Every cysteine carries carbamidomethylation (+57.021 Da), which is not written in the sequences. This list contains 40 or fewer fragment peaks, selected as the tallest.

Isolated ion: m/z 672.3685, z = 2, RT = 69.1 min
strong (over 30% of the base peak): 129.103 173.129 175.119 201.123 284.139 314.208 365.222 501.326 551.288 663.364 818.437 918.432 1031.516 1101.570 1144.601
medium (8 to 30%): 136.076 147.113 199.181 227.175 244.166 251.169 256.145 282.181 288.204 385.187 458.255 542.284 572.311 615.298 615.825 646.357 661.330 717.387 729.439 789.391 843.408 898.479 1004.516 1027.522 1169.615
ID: LSVEADIN[Deamidated]GLRR - 98%
Elemental formula: C56H98N18O20
Error: +1.5 ppm
Share of listed intensity explained: 43%
Order taken from the database: V3-E4, A5-D6, I7-N8, G9-R11
Peak assignments: 173.129 is a2; 175.119 is y1; 201.123 is b2; 282.181 is b3-H2O; 365.222 is y6²⁺; 458.255 is y8²⁺; 501.326 is y4; 572.311 is y10²⁺; 615.298 is b6; 615.825 is y11²⁺; 663.364 is p-H2O²⁺; 729.439 is y6; 843.408 is b8; 898.479 is y8-NH3; 1027.522 is y9-NH3; 1169.615 is b11

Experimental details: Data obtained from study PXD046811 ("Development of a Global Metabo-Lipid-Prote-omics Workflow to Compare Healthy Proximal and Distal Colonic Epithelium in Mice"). The sample was obtained from Mus musculus. enzyme=trypsin. Fragmentation was carried out by HCD, with Q Exactive HF-X as the instrument.